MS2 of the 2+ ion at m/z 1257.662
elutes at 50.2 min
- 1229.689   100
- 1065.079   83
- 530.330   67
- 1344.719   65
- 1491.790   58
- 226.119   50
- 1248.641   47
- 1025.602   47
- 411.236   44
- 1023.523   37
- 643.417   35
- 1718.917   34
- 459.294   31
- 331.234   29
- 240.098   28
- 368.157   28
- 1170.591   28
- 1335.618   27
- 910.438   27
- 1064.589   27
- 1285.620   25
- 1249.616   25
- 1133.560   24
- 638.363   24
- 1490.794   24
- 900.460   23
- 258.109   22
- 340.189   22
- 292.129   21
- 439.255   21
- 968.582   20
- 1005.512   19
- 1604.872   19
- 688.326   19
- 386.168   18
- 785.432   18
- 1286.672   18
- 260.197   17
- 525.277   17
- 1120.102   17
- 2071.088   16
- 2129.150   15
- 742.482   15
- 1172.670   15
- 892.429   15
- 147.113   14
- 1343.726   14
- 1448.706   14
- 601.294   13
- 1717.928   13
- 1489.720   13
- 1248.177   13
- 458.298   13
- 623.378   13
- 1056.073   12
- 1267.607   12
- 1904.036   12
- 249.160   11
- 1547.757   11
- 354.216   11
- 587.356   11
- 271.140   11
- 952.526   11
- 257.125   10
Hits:
- EQQPQK(cm)NIFNGFGPEVIAQALK	0.75
Peaks accounted for: 1229.689 [y12] | 1065.079 [y19 2+] | 530.330 [y5] | 226.119 [int(QP)] | 1248.641 [parent-H2O 2+] | 1025.602 [y10] | 643.417 [y6] | 459.294 [y4] | 331.234 [y3] | 240.098 [b2-H2O] | 368.157 [b3-H2O] | 1285.620 [b10] | 1490.794 [y14] | 258.109 [b2] | 439.255 [int(PEVI)] | 968.582 [y9] | 386.168 [b3] | 260.197 [y2] | 1120.102 [y20-H2O 2+] | 2129.150 [y19] | 742.482 [y7] | 1172.670 [y11] | 147.113 [y1] | 1343.726 [y13] | 1717.928 [y16] | 1489.720 [b12] | 1056.073 [y19-H2O 2+] | 1267.607 [b10-H2O] | 1904.036 [y17] | 271.140 [int(AQA)] | 952.526 [y17 2+] | 257.125 [int(QQ)]

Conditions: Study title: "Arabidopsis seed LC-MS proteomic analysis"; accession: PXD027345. The sample is from Arabidopsis thaliana. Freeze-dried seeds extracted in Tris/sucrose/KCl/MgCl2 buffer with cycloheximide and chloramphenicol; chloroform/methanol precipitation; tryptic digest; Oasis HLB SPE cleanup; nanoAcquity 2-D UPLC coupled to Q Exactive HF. Digest: trypsin. Fragmentation: HCD; instrument: Q Exactive HF.